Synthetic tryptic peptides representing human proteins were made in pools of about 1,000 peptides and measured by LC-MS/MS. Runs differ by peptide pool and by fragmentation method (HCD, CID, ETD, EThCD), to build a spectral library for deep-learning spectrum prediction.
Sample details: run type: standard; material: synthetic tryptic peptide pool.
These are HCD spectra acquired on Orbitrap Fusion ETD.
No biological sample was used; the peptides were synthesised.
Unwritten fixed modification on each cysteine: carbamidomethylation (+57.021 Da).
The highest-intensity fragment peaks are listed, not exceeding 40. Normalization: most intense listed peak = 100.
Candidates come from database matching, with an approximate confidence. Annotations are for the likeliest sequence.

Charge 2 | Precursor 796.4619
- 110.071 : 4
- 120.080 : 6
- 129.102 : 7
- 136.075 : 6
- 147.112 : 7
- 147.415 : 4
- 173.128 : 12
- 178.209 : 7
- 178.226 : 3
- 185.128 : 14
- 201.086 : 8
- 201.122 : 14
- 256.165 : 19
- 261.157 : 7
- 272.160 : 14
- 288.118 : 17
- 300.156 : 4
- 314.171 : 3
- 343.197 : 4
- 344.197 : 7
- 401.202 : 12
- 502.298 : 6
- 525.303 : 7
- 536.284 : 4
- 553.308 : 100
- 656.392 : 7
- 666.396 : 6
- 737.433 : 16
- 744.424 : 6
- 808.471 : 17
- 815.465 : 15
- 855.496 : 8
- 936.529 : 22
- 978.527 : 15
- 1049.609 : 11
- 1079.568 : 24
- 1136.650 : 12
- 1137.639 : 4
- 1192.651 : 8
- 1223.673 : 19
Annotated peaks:
* 173.13 = LS-28 internal
* 185.13 = b2
* 201.12 = LS internal
* 256.17 = b3
* 272.16 = ALS internal
* 343.20 = AALS internal
* 525.30 = y10^2
* 536.28 = y5-17
* 553.31 = y5
* 656.39 = b7
* 666.40 = y6
* 737.43 = y7
* 808.47 = y8
* 855.50 = b9
* 936.53 = y9
* 1049.61 = y10
* 1136.65 = b12
* 1137.64 = b12 iso1
* 1223.67 = y12
Best match: LAALSSLQAALPPSPR, confident, 99%
PTMs: none; Elemental formula: C71H122N20O21; Monoisotopic mass: 1590.9093 Da; Intensity explained: 64%; Backbone bonds with an ion: 10 of 15; Order not shown by the fragments: L1-A2, P13-R16